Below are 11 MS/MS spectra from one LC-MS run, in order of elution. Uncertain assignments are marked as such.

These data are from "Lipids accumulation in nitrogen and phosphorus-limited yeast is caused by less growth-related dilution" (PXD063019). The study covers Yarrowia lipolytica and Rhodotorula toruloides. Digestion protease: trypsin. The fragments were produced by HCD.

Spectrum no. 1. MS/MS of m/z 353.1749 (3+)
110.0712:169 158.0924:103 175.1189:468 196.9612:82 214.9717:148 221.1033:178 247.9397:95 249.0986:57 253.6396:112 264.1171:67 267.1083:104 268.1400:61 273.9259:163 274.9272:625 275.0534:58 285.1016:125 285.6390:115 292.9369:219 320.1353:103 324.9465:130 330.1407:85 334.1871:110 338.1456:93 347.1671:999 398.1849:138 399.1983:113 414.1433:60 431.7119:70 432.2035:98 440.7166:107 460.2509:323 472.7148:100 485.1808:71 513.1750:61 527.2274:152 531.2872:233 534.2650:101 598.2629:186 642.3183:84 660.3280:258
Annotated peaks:
ion	m/z
immonium H	110.07
y1-NH3	158.09
y1	175.12
internal-HE-H2O	249.10
b4²⁺	264.12
internal-HE	267.11
internal-M[Oxidation]H	285.10
internal-HEA-H2O	320.14
y3-NH3	330.14
b3-CH4SO	334.19
internal-HEA	338.15
y3	347.17
b3	398.18
y7²⁺	399.20
internal-M[Oxidation]HE	414.14
y8-CH4SO²⁺	440.72
y4	460.25
y8²⁺	472.71
internal-M[Oxidation]HEA	485.18
b4	527.23
y5	531.29
b5-CH4SO	534.27
b5	598.26
y6-H2O	642.32
y6	660.33
Possible peptides:
  LM[Oxidation]HEAIGDR: 99%
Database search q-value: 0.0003 | Precursor neutral mass: 1056.503 Da

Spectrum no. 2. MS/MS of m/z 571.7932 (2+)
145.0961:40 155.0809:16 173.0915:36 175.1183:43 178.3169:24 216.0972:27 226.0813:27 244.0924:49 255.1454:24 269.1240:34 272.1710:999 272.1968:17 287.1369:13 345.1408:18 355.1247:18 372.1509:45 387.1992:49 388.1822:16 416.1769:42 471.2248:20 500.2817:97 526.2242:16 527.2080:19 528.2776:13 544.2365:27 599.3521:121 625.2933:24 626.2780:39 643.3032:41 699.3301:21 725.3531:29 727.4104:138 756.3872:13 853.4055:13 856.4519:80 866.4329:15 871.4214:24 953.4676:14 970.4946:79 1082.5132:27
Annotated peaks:
ion	m/z
a2	145.10
b2-H2O	155.08
b2	173.09
y1	175.12
internal-TN	216.10
internal-NE-H2O	226.08
internal-NE	244.09
y2-NH3	255.15
b3-H2O	269.12
y2	272.17
b3	287.14
internal-TNE	345.14
internal-NEQ	372.15
y3	387.20
a4	388.18
b4	416.18
y4	500.28
b5-H2O	526.22
b5-NH3	527.21
b5	544.24
y5	599.35
b6-H2O	625.29
b6-NH3	626.28
b6	643.30
y6	727.41
b7	756.39
b8-H2O	853.41
y7	856.45
b8	871.42
y8-NH3	953.47
y8	970.49
Possible peptides:
  ATNEQVLDPR: 99%
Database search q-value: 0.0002 | Precursor neutral mass: 1141.572 Da

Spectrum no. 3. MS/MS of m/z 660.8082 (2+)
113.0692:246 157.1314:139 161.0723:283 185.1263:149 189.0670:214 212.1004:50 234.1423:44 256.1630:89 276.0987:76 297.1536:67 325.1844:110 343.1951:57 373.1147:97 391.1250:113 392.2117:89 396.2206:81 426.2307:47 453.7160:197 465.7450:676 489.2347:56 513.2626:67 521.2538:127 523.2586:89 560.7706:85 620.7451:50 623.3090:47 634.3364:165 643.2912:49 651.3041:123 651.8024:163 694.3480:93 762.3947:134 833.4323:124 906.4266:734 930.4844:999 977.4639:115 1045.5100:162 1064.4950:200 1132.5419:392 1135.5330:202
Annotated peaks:
ion	m/z
a2	161.07
b2	189.07
y2	234.14
b3	276.10
internal-PAQ	297.15
b4-H2O	373.11
b4	391.13
y4	392.21
y9²⁺	465.75
y5	521.25
y10²⁺	523.26
y6	634.34
p-H2O²⁺	651.80
y7	762.39
y8	833.43
y9	930.48
y10	1045.51
y11	1132.54
Possible peptides:
  GMSDPAQIESASK: 99%
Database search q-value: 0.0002 | Precursor neutral mass: 1319.602 Da

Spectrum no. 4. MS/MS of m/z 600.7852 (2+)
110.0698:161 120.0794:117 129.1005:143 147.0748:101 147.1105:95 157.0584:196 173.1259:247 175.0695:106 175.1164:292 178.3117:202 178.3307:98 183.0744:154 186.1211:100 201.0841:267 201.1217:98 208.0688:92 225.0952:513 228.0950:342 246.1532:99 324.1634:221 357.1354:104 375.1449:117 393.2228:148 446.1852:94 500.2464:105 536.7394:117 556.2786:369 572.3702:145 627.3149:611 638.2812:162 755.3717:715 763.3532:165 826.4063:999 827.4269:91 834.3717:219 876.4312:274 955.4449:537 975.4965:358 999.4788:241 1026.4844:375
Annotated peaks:
ion	m/z
immonium F	120.08
a2	147.07
b2-H2O	157.06
b2	175.07
y1	175.12
internal-AE-H2O	183.07
internal-AE	201.08
b3-H2O	228.10
y2	246.15
b4-H2O	357.14
b4	375.14
y3	393.22
b5	446.19
y4	556.28
y5	627.31
y6	755.37
y7	826.41
y8	955.44
y9	1026.48
Possible peptides:
  SSAEAQAYFAR: 99%
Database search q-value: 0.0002 | Precursor neutral mass: 1199.556 Da

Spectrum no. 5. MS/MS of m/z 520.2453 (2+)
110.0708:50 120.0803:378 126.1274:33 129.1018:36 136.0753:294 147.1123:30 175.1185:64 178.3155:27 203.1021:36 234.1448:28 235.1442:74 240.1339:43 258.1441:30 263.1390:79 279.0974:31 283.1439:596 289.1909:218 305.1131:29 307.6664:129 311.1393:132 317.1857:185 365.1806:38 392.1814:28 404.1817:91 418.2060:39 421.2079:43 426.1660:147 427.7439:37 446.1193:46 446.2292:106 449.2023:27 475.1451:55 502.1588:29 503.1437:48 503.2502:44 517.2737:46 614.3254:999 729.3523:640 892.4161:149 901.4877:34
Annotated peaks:
ion	m/z
immonium F	120.08
immonium Y	136.08
y1	175.12
internal-YD	279.10
a2	283.14
y5²⁺	307.67
b2	311.14
y6²⁺	365.18
y3	418.21
b3	426.17
y4	517.27
y5	614.33
y6	729.35
y7	892.42
Possible peptides:
  FYDPVQDR: 99%
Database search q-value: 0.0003 | Precursor neutral mass: 1038.476 Da

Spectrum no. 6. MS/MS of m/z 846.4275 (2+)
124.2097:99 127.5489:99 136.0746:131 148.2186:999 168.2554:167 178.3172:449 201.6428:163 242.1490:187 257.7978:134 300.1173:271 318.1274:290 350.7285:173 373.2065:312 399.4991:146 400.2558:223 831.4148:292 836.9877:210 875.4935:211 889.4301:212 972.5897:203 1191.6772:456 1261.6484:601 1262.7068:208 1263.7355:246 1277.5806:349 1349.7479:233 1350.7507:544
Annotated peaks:
ion	m/z
immonium Y	136.07
b3-H2O	300.12
b3	318.13
y3	373.21
y9	831.41
y13	1261.65
Possible peptides:
  SETLPAYVGSGTGVPEK: 90%
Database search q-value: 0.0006 | Precursor neutral mass: 1690.840 Da

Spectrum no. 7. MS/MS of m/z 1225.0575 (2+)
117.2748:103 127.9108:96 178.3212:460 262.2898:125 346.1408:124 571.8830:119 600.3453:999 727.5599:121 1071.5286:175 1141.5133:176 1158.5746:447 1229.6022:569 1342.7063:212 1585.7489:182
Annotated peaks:
ion	m/z
b3-H2O	346.14
y5	600.35
y9	1071.53
y10	1158.57
y11	1229.60
y12	1342.71
Possible peptides:
  EYAEQNEDQLASDDQLPLSQR: 90%
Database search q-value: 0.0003 | Precursor neutral mass: 2448.100 Da

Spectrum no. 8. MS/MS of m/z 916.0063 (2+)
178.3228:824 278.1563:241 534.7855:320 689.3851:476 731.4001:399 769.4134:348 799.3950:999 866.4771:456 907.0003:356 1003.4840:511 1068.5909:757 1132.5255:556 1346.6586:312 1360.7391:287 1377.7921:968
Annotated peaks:
ion	m/z
y10²⁺	534.79
y13²⁺	689.39
y7	731.40
y17²⁺	866.48
p-H2O²⁺	907.00
y10	1068.59
y13-NH3	1360.74
y13	1377.79
Possible peptides:
  VPEGAPLVHSLPATSSLR: 60%
  another sequence or form: 40%
Precursor neutral mass: 1829.998 Da

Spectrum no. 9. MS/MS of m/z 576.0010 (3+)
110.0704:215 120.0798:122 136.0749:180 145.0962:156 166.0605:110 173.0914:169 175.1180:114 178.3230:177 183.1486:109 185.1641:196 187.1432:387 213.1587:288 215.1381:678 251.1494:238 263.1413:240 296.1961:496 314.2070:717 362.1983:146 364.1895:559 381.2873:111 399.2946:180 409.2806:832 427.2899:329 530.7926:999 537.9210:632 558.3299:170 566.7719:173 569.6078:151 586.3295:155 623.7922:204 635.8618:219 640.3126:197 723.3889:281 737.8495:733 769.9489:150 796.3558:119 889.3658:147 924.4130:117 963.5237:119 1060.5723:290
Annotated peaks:
ion	m/z
a2	145.10
b2	173.09
y10²⁺	530.79
y12²⁺	635.86
y9	963.52
y10	1060.57
Possible peptides:
  TALGIPIPPPKPQPGDK: 90%
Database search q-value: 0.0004 | Precursor neutral mass: 1724.981 Da

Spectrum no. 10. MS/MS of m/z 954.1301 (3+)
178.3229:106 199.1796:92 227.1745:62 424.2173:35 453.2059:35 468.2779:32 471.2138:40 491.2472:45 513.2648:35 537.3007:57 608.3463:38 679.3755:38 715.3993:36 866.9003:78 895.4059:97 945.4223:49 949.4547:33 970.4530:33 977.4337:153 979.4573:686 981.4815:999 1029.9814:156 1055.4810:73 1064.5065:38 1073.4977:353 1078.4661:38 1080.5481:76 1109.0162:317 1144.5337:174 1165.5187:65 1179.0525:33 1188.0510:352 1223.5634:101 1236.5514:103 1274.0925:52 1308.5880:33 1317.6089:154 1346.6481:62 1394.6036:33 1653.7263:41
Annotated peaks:
ion	m/z
a2	199.18
b2	227.17
b5-H2O	468.28
y8²⁺	491.25
b8	715.40
y15²⁺	866.90
y16²⁺	895.41
y18-H2O²⁺	970.45
y18²⁺	979.46
y8	981.48
y19²⁺	1029.98
y20²⁺	1073.50
y9	1080.55
y21²⁺	1109.02
y22²⁺	1144.53
y23-H2O²⁺	1179.05
y23²⁺	1188.05
y24²⁺	1223.56
y25²⁺	1274.09
y26²⁺	1317.61
y11	1346.65
Possible peptides:
  LLSTASAASTPAGPSSDEHVPPLSC[Nethylmaleimide]PSR: 99%
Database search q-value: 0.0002 | Precursor neutral mass: 2859.368 Da

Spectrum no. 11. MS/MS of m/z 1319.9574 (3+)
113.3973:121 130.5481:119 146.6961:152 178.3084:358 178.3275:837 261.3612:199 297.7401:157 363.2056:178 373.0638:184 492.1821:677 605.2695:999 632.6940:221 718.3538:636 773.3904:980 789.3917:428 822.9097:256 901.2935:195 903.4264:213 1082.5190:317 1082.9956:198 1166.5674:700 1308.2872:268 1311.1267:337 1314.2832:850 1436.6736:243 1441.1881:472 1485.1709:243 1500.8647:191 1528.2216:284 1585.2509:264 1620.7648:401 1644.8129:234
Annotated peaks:
ion	m/z
b4	492.18
b5	605.27
b6	718.35
y8	773.39
b7	789.39
y16²⁺	822.91
b8	903.43
y21²⁺	1082.52
y23²⁺	1166.57
y26²⁺	1311.13
p-NH3³⁺	1314.28
y28²⁺	1441.19
y30²⁺	1528.22
y31²⁺	1585.25
y32²⁺	1620.76
y16	1644.81
Possible peptides:
  [Gln->pyro-Glu]-QQHDLLANSSPYTSTPAPTASYHATQSTFVPASAQSGR: 90%
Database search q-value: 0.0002 | Precursor neutral mass: 3956.850 Da